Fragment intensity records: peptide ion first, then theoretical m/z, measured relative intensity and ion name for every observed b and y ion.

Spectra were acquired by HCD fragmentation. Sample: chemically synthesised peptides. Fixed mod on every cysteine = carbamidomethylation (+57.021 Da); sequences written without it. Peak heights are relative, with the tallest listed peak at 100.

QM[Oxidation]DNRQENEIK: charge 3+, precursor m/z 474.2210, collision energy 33
147.1128 | 100 [y1]
260.1969 | 67 [y2]
458.7460 | 8 [y7^2+]
503.2824 | 24 [y4]
515.7675 | 65 [y8^2+]
573.2809 | 83 [y9^2+]
632.3250 | 17 [y5]
646.7986 | 13 [y10^2+]
760.3835 | 10 [y6]

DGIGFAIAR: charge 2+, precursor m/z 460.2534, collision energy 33
173.0557 | 4 [b2]
175.1190 | 7 [y1]
246.1561 | 4 [y2]
286.1397 | 4 [b3]
289.1765 | 1 [y5^2+]
343.1612 | 2 [b4]
359.2401 | 6 [y3]
374.2292 | 1 [y7^2+]
430.2773 | 22 [y4]
490.2296 | 1 [b5]
561.2667 | 1 [b6]
577.3456 | 17 [y5]
634.3671 | 100 [y6]
747.4512 | 2 [y7]
804.4727 | 1 [y8]

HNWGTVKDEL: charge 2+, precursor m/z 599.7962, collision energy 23
132.1019 | 6 [y1]
252.1091 | 51 [b2]
261.1445 | 6 [y2]
438.1884 | 11 [b3]
469.7276 | 39 [b8^2+]
504.2664 | 19 [y4]
534.2489 | 100 [b9^2+]
695.3260 | 27 [b6]
761.4039 | 24 [y7]
823.4210 | 20 [b7]
938.4479 | 12 [b8]
947.4833 | 54 [y8]
1061.5262 | 36 [y9]

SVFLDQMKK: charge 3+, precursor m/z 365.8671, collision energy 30
147.1128 | 46 [y1]
187.1077 | 27 [b2]
275.2078 | 25 [y2]
325.1705 | 2 [y5^2+]
334.1761 | 2 [b3]
381.7126 | 13 [y6^2+]
406.2483 | 16 [y3]
455.2468 | 17 [y7^2+]
534.3068 | 19 [y4]
649.3338 | 100 [y5]
762.4178 | 46 [y6]

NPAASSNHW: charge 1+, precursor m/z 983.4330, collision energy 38
205.0972 | 21 [y1]
212.1030 | 96 [b2]
283.1401 | 72 [b3]
342.1561 | 100 [y2]
354.1772 | 39 [b4]
456.1990 | 26 [y3]
869.3900 | 20 [y8]

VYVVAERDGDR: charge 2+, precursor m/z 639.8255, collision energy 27
175.1190 | 85 [y1]
263.1390 | 31 [b2]
309.6513 | 15 [y5^2+]
347.1674 | 100 [y3]
362.2074 | 25 [b3]
459.2254 | 6 [y8^2+]
461.2758 | 4 [b4]
462.1943 | 8 [y4]
508.7596 | 10 [y9^2+]
590.2913 | 9 [y10^2+]
618.2954 | 20 [y5]
661.3555 | 5 [b6]
817.4567 | 7 [b7]
917.4435 | 5 [y8]
932.4836 | 80 [b8]
1104.5320 | 76 [b10]

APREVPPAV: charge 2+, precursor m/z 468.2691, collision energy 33
118.0863 | 23 [y1]
169.0972 | 7 [b2]
277.1583 | 9 [b5^2+]
286.1761 | 16 [y3]
325.6847 | 100 [b6^2+]
374.2110 | 34 [b7^2+]
383.2289 | 32 [y4]
409.7296 | 13 [b8^2+]
454.2408 | 16 [b4]
553.3093 | 100 [b5]
650.3621 | 13 [b6]
818.4519 | 37 [b8]

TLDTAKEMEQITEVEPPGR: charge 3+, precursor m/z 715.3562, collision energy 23
175.1190 | 2 [y1]
213.6266 | 12 [y4^2+]
215.1390 | 15 [b2]
330.1660 | 4 [b3]
426.2459 | 100 [y4]
442.7273 | 11 [y8^2+]
502.2508 | 3 [b5]
555.2885 | 53 [y5]
574.2686 | 28 [b10^2+]
630.8107 | 19 [b11^2+]
654.3569 | 47 [y6]
681.3345 | 28 [b12^2+]
745.8558 | 14 [b13^2+]
783.3995 | 30 [y7]
795.3900 | 16 [b14^2+]
857.4274 | 4 [y15^2+]
859.9113 | 11 [b15^2+]
884.4472 | 56 [y8]
965.4648 | 29 [y17^2+]
1019.4714 | 10 [b9]
1147.5299 | 27 [b10]
1260.6140 | 16 [b11]

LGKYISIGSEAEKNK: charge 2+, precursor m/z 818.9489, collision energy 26
261.1557 | 22 [y2]
299.2078 | 18 [b3]
389.2507 | 10 [y3]
462.2711 | 58 [b4]
518.2933 | 8 [y4]
575.3552 | 57 [b5]
662.3872 | 19 [b6]
733.8961 | 34 [y13^2+]
745.8961 | 20 [b14^2+]
762.4069 | 31 [y14^2+]
775.4713 | 21 [b7]
805.4050 | 10 [y7]
832.4927 | 8 [b8]
862.4265 | 58 [y8]
919.5247 | 8 [b9]
975.5106 | 19 [y9]
1048.5674 | 8 [b10]
1062.5426 | 100 [y10]
1175.6266 | 45 [y11]
1338.6899 | 26 [y12]
1376.7421 | 11 [b13]

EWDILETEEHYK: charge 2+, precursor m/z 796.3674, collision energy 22
147.1128 | 9 [y1]
310.1761 | 13 [y2]
316.1292 | 14 [b2]
431.1561 | 42 [b3]
447.2350 | 11 [y3]
524.7509 | 3 [y8^2+]
544.2402 | 34 [b4]
576.2776 | 12 [y4]
581.2930 | 8 [y9^2+]
638.8064 | 19 [y10^2+]
657.3243 | 24 [b5]
705.3203 | 14 [y5]
731.8461 | 12 [y11^2+]
786.3668 | 12 [b6]
806.3679 | 51 [y6]
887.4146 | 3 [b7]
935.4105 | 81 [y7]
1016.4571 | 2 [b8]
1048.4945 | 100 [y8]
1145.4998 | 4 [b9]
1161.5786 | 26 [y9]
1276.6056 | 43 [y10]
1282.5586 | 7 [b10]
1445.6219 | 7 [b11]

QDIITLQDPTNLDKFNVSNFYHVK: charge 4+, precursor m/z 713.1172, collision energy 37
147.1128 | 16 [y1]
244.0928 | 100 [b2]
246.1812 | 20 [y2]
357.1768 | 87 [b3]
383.2401 | 45 [y3]
470.2609 | 15 [b4]
546.3035 | 25 [y4]
554.2827 | 24 [y9^2+]
571.3086 | 32 [b5]
691.8644 | 8 [y11^2+]
693.3719 | 20 [y5]
798.4174 | 4 [b14^2+]
805.9199 | 4 [y13^2+]
807.4148 | 21 [y6]
862.9414 | 11 [y14^2+]
894.4468 | 59 [y7]
913.4652 | 12 [y15^2+]
961.9916 | 27 [y16^2+]
993.5153 | 17 [y8]
1107.5582 | 27 [y9]
1254.6266 | 30 [y10]
1382.7216 | 8 [y11]
1497.7485 | 4 [y12]
1610.8325 | 3 [y13]

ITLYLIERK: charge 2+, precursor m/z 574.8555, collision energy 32
147.1128 | 100 [y1]
215.1390 | 34 [b2]
432.2565 | 6 [y3]
467.7896 | 7 [y7^2+]
518.3135 | 14 [y8^2+]
545.3406 | 18 [y4]
658.4246 | 32 [y5]
821.4880 | 37 [y6]
934.5720 | 18 [y7]
1035.6198 | 14 [y8]

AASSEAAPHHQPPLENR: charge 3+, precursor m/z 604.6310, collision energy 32
143.0815 | 47 [b2]
175.1190 | 4 [y1]
230.1135 | 13 [b3]
289.1619 | 15 [y2]
314.6743 | 2 [y5^2+]
317.1456 | 1 [b4]
363.2007 | 20 [y6^2+]
418.2045 | 5 [y3]
446.1881 | 5 [b5]
495.7594 | 14 [y8^2+]
517.2253 | 3 [b6]
531.2885 | 3 [y4]
544.2494 | 1 [b11^2+]
564.2889 | 17 [y9^2+]
588.2624 | 1 [b7]
612.8152 | 71 [y10^2+]
628.3413 | 13 [y5]
648.3338 | 25 [y11^2+]
683.8524 | 64 [y12^2+]
725.3940 | 100 [y6]
748.3737 | 37 [y13^2+]
791.8896 | 50 [y14^2+]
819.3870 | 1 [b16^2+]
822.3741 | 1 [b9]
835.4057 | 87 [y15^2+]
853.4526 | 21 [y7]
870.9243 | 6 [y16^2+]
959.4330 | 1 [b10]
990.5115 | 19 [y8]
1087.4916 | 2 [b11]
1127.5704 | 4 [y9]
1224.6232 | 8 [y10]
1295.6604 | 1 [y11]